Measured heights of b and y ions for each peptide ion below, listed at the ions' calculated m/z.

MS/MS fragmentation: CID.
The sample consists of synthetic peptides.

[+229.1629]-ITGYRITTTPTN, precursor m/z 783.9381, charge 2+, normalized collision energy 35
234.1084   20 y2
331.1612   260 y3
343.2543   350 b1
432.2089   50 y4
444.3019   140 b2
467.2896   30 b6++
501.3234   80 b3
517.8134   60 b7++
533.2566   10 y5
568.3373   150 b8++
612.8146   10 y11++
618.8611   510 b9++
634.3043   20 y6
664.3867   120 b4
667.3875   130 b10++
717.9113   1000 b11++
747.3883   40 y7
820.4879   120 b5
903.4894   40 y8
933.5719   70 b6
1034.6196   100 b7
1066.5527   40 y9
1123.5742   170 y10
1135.6672   100 b8
1224.6219   500 y11
1236.7150   520 b9
1434.8154   20 b11

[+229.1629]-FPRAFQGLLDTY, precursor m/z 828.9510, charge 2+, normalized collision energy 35
377.2386   40 b1
488.7820   10 b6++
517.2927   20 b7++
573.8347   70 b8++
630.3925   100 b3
687.8902   1000 b10++
738.4141   90 b11++
848.4980   10 b5
976.5566   20 b6
1033.5781   10 b7
1146.6621   30 b8
1259.7462   20 b9
1280.6633   70 y11
1374.7732   20 b10

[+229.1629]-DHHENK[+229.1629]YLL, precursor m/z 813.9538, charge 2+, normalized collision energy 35
345.1971   260 b1
482.2561   90 b2
573.3295   50 y7++
610.3328   260 b6++
619.3150   110 b3
641.8589   190 y8++
691.8645   570 b7++
748.3575   1000 b4
765.5072   160 y4
862.4005   50 b5
879.5501   210 y5
1008.5927   150 y6
1145.6516   180 y7
1282.7106   270 y8